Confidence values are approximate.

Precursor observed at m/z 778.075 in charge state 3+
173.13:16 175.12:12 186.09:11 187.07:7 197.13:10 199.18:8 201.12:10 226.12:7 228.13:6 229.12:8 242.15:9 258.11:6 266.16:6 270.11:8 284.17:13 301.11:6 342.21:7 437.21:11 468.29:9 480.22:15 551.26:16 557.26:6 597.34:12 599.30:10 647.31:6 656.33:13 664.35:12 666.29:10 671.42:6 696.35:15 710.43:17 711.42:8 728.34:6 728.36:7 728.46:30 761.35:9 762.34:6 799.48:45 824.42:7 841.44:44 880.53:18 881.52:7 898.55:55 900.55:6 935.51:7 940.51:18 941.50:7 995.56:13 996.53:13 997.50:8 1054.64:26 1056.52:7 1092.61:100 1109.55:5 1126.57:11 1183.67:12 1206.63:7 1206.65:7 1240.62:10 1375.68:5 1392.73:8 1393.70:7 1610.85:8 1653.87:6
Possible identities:
  NKVEEQLVGENPDGLLEAIHK 99%
Formula: C101H166N28O35
Theoretical neutral mass: 2331.2070 Da
Intensity explained: 40%
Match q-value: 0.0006
From protein: histidine kinase (barA, A0A7H8UDU1)
Ion assignments: y2 = 284.17 | y4 = 468.29 | y5 = 597.34 | y8 = 880.53 | y9 = 995.56 | y10 = 1092.61 | y11 = 1206.65 | y13 = 1392.73 | y18+++ = 664.35 | b3 = 342.21 | b6 = 728.36 | b7 = 841.44 | b8 = 940.51 | b10 = 1126.57 | b11 = 1240.62 | y2-H2O = 266.16 | y13-NH3 = 1375.68 | b2-NH3 = 226.12 | b7-NH3 = 824.42 | b10-NH3 = 1109.55 | PDG internal = 270.11 | GEN internal = 301.11

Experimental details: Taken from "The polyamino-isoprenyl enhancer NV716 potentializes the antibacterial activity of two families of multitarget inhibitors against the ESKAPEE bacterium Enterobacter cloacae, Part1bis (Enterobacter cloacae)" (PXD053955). The material is from Enterobacter cloacae. Conditions of this sample: strain: ATCC 23355; material: cell lysate; extract: streptavidin enrichment of click-labelled proteins. Protease used: trypsin. Instrument for these spectra: Q Exactive Plus. Charge deconvolution was applied to those fragments whose charge was readable.